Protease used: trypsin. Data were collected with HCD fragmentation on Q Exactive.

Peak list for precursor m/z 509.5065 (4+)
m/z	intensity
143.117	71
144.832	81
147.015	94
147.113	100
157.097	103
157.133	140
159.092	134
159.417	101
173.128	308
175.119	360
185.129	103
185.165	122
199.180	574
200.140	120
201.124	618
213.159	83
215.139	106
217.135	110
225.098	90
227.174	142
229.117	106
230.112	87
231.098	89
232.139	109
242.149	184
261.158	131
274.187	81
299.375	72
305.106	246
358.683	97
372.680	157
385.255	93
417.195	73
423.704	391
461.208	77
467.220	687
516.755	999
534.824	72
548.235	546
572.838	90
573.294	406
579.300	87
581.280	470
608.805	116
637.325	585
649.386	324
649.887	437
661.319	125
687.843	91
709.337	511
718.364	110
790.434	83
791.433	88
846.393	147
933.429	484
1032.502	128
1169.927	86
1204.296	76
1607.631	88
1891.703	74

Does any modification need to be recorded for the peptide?
No reportable modification.

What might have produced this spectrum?
SPFTDLTGAIVSHQWYGR - confident

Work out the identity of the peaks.
a2 at 157.10 | internal-AI-CO at 157.13 | Imm-W at 159.09 | y1 at 175.12 | internal-AI at 185.13 | internal-IV-CO at 185.17 | internal-DL-CO at 201.12 | internal-IV at 213.16 | internal-LT at 215.14 | internal-SH at 225.10 | internal-DL at 229.12 | internal-TGA at 230.11 | y2 at 232.14 | internal-GAI at 242.15 | y6++ at 423.70 | y7++ at 467.22 | y8++ at 516.76 | b5 at 548.24 | y9++ at 573.29 | y4 at 581.28 | y10++ at 608.81 | y11++ at 637.33 | b6 at 661.32 | y12++ at 687.84 | y5 at 709.34 | y6 at 846.39 | y7 at 933.43 | y8 at 1032.50

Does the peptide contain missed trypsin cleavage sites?
No.

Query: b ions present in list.
b5 and b6.